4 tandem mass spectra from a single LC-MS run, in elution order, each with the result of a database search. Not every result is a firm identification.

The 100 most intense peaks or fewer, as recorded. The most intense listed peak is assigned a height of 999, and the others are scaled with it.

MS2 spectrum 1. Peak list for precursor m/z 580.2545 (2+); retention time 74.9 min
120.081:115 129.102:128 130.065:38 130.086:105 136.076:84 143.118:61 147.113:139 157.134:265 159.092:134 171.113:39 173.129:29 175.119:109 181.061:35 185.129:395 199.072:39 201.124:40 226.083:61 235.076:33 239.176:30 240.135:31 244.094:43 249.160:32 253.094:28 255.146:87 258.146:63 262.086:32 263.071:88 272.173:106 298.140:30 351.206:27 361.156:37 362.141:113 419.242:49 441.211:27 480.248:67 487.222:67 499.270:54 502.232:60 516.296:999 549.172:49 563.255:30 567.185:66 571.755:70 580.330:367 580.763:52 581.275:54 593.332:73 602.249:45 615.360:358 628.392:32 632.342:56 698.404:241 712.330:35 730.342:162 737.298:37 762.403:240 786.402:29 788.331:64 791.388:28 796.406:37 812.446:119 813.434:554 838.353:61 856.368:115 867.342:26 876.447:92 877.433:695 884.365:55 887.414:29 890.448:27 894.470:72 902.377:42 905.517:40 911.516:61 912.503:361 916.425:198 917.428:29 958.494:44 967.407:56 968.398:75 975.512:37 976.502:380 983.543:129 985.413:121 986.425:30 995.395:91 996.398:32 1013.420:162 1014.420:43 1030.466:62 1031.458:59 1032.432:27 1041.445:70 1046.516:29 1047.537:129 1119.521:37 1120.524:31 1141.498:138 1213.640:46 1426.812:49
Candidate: ENWDIGFEK with a sodium ion in place of a proton (+21.982 Da); the site is not settled (0.90)
Observed mass: 1158.494 Da
Ion assignments:
120.081 F immonium
129.102 y1-H2O
130.086 y1-NH3
147.113 y1
159.092 W immonium
226.083 b2-H2O
244.094 b2
258.146 y2-H2O
480.248 y4
549.172 b4-H2O
567.185 b4
593.332 y5
712.330 y6-H2O
730.342 y6
737.298 b6
856.368 a7
867.342 b7-NH3
884.365 b7
916.425 y7
917.428 y7 isotope
995.395 b8-H2O
996.398 b8-H2O isotope
1030.466 y8

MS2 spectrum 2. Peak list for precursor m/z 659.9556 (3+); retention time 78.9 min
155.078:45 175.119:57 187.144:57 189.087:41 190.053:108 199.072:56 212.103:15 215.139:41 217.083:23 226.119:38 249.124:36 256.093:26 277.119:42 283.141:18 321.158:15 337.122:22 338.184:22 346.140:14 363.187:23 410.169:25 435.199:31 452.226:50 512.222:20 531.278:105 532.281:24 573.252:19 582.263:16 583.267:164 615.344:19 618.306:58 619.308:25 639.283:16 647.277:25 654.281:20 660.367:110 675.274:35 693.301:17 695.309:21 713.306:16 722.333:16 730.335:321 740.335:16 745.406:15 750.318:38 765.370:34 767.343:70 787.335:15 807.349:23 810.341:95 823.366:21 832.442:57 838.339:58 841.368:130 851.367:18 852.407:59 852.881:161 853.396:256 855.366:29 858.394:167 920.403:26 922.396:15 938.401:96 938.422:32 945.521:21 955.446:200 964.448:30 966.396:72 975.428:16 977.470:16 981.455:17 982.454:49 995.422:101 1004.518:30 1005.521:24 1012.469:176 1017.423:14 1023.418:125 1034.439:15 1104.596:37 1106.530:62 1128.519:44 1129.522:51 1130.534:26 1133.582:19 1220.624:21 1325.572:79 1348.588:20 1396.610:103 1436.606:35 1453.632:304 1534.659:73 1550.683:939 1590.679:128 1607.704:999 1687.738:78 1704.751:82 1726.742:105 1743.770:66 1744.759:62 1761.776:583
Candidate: none found
Observed mass: 1976.845 Da

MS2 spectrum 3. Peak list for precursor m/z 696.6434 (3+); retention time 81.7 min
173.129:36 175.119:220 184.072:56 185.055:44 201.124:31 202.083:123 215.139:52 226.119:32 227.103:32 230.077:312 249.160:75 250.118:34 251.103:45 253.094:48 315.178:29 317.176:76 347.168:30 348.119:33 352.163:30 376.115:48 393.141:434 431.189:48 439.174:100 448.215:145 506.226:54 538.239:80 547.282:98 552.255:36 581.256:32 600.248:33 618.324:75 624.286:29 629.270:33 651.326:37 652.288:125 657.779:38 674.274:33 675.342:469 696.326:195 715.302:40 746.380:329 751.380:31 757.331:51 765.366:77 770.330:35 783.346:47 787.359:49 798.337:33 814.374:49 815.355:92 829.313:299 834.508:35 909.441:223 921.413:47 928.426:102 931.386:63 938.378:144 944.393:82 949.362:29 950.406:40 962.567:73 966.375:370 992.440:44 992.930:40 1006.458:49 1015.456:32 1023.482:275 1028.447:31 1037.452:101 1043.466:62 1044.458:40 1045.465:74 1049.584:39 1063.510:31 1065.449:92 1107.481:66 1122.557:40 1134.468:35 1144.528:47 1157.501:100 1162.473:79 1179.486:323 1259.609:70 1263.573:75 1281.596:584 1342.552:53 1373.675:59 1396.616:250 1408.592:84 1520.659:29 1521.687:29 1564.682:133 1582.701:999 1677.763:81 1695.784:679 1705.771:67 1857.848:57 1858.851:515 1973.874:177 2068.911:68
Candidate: NDYIWDHVNYAGAVTGDR with a sodium ion in place of a proton (+21.982 Da); the site is not settled (0.90)
Observed mass: 2086.908 Da
Ion assignments:
173.129 internal VT-CO
175.119 y1
201.124 internal VT
202.083 a2
230.077 b2
347.168 y3
376.115 b3-NH3
393.141 b3
431.189 y4-NH3
448.215 y4
506.226 b4
547.282 y5
600.248 internal YIWD(+21.98)
618.324 y6
675.342 y7
746.380 y8
783.346 y14-NH3 2+
829.313 b6
909.441 y9
921.413 y16-NH3 2+
938.378 a7
966.375 b7
1006.458 y10-NH3
1023.482 y10
1037.452 a8
1044.458 prec 2+
1065.449 b8
1122.557 y11
1179.486 b9
1259.609 y12
1342.552 b10
1396.616 y13
1564.682 y14-H2O
1582.701 y14
1677.763 y15-H2O
1695.784 y15
1858.851 y16
1973.874 y17

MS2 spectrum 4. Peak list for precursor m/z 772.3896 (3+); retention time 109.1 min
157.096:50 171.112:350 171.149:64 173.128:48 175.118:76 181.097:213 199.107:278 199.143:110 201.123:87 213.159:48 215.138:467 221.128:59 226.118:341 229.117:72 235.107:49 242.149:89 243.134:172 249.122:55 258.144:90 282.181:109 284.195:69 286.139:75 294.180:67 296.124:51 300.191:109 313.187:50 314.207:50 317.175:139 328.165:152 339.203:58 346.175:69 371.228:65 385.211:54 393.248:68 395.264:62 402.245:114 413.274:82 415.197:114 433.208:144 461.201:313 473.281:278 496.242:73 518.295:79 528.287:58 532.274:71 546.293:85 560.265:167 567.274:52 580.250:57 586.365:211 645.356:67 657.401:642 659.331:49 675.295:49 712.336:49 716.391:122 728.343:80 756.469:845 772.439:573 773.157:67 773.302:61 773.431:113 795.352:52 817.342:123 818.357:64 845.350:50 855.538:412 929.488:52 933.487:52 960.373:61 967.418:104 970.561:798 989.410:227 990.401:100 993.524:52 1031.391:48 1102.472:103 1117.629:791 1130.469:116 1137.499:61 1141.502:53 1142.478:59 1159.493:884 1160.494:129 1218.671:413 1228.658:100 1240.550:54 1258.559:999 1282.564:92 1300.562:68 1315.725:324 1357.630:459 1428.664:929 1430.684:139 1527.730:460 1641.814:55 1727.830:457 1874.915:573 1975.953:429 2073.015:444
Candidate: LEPTFSLVAVVGLGDNNAGYEK with a sodium ion in place of a proton (+21.982 Da) (unlocalised) (0.90)
Observed mass: 2314.147 Da
Ion assignments:
215.138 a2
243.134 b2
258.144 y2-H2O
282.181 internal SLV-H2O
284.195 internal LVA
300.191 internal SLV
328.165 internal PTF-H2O
346.175 internal PTF
371.228 internal SLVA
433.208 internal PTFS
496.242 y4
546.293 internal PTFSL
567.274 y5
580.250 y11 2+
645.356 internal PTFSLV
659.331 y19 3+
795.352 y7
1102.472 y10
1159.493 y11
1160.494 y11 isotope
1240.550 y12-H2O
1258.559 y12
1357.630 y13
1428.664 y14
1527.730 y15
1874.915 y18
1975.953 y19
2073.015 y20

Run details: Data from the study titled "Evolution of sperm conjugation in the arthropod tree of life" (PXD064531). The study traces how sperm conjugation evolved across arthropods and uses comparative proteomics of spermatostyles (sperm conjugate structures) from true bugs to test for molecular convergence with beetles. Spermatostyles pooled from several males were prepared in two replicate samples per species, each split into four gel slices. Sample details: organism: Cuerna striata; material: spermatostyles (pooled from several males); extract: SDS-PAGE gel slice, in-gel tryptic digest; fraction: gel slice 4. Protease: trypsin. Spectrometer: Orbitrap Fusion Lumos.